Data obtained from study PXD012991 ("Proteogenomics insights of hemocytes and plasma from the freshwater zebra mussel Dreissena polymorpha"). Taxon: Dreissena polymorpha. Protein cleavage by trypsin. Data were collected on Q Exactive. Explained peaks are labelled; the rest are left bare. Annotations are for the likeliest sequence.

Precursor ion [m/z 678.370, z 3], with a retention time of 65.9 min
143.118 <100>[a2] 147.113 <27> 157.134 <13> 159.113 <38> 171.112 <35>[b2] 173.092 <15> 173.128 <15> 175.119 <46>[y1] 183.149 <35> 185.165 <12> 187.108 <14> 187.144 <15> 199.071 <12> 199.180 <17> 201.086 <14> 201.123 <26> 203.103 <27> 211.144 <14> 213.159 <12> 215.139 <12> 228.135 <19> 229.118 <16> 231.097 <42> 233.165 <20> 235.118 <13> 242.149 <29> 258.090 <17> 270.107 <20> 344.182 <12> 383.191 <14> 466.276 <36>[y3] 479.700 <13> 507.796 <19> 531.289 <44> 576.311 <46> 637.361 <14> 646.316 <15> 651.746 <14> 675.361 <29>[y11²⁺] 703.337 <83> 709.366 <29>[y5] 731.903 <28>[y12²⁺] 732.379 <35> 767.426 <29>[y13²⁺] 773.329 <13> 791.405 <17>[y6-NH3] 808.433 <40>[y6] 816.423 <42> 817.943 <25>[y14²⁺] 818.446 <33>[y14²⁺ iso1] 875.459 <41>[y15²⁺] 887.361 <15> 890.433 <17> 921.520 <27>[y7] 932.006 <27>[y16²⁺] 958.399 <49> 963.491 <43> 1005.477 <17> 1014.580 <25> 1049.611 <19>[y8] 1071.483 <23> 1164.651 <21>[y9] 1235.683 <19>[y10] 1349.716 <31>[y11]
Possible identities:
1) GILDTAINADKIVQDKYR (confidence 99%)
Mods: none
Calculated mass: 2032.0953 Da
Bonds covered: 14 of 17
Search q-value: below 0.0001
Protein match: ALIX V-shaped domain-containing protein (DPMN_056792, A0A9D4HTJ0)
Residues: 160-177
Protein's organism: Dreissena polymorpha
Observed mass: 2032.088 Da
Order taken from the database: G1-I2, Q14-D15, K16-Y17